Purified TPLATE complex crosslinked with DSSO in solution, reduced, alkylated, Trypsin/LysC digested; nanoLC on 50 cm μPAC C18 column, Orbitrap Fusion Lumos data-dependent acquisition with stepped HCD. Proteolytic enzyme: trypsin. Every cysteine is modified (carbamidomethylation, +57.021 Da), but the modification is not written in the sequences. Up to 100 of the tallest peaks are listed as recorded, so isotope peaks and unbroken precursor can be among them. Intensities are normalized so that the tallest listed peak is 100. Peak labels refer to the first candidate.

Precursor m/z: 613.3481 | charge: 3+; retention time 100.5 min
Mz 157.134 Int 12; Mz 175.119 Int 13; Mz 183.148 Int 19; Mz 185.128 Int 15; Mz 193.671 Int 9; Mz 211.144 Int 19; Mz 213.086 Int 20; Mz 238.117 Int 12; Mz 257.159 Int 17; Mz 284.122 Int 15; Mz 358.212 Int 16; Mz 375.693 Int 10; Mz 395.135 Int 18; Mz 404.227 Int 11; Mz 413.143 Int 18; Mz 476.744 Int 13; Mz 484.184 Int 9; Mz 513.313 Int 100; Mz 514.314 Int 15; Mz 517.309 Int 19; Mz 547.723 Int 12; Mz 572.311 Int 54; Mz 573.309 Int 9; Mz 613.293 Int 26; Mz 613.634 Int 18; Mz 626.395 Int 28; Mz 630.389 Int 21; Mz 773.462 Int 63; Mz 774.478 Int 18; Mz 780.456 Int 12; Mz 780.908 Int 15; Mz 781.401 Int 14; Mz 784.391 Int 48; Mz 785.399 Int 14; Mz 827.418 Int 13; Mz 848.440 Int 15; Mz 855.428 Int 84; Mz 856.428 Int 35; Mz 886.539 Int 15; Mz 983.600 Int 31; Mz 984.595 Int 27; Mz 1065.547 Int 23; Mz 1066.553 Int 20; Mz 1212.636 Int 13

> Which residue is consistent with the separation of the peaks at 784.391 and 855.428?
The distance between the peaks is 71.037, which fits the residue mass of alanine (A), 71.037.

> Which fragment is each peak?
175.12 (y1) | 183.15 (internal PL-CO) | 211.14 (internal PL) | 213.09 (internal PD) | 257.16 (y5^2+) | 284.12 (internal PDA) | 358.21 (internal PLF) | 476.74 (b9^2+) | 513.31 (y5) | 514.31 (y5 M+1) | 572.31 (b5) | 573.31 (b5 M+1) | 626.40 (y6) | 773.46 (y7) | 784.39 (b7) | 785.40 (b7 M+1) | 855.43 (b8) | 856.43 (b8 M+1) | 886.54 (y8) | 983.60 (y9) | 984.60 (y9 M+1) | 1212.64 (b11)

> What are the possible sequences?
1) RSTLNPDAPLFIPAAVR [99%]

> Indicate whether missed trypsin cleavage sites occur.
1 missed: after R1.

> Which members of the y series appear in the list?
y1, y5, y6, y7, y8 and y9.

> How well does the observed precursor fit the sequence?
The calculated value is m/z 613.3476, and the resulting error is +0.8 ppm.